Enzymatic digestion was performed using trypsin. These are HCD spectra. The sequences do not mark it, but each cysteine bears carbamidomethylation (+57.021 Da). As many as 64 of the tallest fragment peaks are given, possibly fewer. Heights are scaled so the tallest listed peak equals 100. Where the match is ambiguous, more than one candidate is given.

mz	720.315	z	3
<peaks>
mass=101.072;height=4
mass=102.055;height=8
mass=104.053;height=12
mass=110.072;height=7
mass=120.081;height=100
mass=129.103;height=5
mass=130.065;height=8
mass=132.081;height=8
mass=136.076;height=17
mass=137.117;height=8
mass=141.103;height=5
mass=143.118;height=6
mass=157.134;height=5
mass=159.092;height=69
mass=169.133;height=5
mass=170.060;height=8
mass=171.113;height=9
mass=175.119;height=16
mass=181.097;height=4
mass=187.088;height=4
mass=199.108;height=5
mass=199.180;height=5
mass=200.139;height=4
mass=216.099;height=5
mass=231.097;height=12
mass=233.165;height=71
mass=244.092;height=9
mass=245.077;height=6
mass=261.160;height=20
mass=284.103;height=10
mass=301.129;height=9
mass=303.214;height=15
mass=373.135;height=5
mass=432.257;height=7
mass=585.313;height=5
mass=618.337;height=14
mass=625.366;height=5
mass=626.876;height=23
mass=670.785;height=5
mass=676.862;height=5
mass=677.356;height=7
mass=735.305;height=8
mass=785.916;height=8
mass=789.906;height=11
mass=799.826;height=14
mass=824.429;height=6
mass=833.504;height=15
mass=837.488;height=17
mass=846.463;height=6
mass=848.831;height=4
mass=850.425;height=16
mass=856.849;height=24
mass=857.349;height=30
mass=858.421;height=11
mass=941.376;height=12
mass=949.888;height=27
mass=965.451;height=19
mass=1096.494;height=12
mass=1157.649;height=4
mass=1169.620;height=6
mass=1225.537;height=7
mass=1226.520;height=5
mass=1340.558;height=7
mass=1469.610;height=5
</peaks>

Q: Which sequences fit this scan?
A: FLWNEEDEMDMTWEKR (confidence 99%)

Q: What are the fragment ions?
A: imm F 120.081 | a2 233.165 | imm W 159.092 | y13++ 13C 857.349 | y14++ 949.888 | y13++ 856.849 | b2 261.160 | y7 965.451 | y1 175.119 | y6 850.425 | y2 303.214 | y12++ 799.826 | y4 618.337 | y14-NH3++ 941.376 | imm M 104.053 | y8 1096.494 | int. WN 301.129 | int. NE 244.092 | y11++ 735.305 | imm E 102.055 | y9 1225.537 | y10 1340.558 | y3 432.257 | int. ED 245.077 | int. NE-CO 216.099 | y10++ 670.785 | int. NEE 373.135 | y11 1469.610

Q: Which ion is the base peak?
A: Identity of m/z 120.081: imm F - the immonium ion of phenylalanine.